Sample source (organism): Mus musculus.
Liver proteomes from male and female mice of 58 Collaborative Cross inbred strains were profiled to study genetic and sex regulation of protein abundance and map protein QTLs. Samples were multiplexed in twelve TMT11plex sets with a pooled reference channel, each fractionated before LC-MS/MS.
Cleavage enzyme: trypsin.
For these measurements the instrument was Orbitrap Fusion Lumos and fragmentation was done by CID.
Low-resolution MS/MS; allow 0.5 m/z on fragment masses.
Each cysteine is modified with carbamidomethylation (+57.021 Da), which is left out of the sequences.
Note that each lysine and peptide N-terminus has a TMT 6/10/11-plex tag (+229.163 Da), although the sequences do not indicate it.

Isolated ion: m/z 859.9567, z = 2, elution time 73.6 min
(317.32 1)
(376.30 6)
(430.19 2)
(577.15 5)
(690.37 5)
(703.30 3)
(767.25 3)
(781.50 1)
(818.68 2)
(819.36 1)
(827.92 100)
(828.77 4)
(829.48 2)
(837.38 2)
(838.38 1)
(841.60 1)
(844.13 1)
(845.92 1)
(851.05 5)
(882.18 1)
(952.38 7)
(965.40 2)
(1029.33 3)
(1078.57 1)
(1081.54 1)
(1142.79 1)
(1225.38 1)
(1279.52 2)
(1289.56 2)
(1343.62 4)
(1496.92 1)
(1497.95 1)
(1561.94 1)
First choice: SIFIFDEM[+15.9949]DK
Match probability: 0.50
Not ruled out: SLFLFDEM[+15.9949]DK (confidence 0.50)
Leucine and isoleucine cannot be told apart here.
Marked peaks for the leading candidate: y1 = 376.30; b2 = 430.19; b3 = 577.15; b4 = 690.37; y4 = 767.25; b5 = 837.38; b5 iso1 = 838.38; prec-H2O++ = 851.05; b6 = 952.38; y6 = 1029.33; b7 = 1081.54; b9 = 1343.62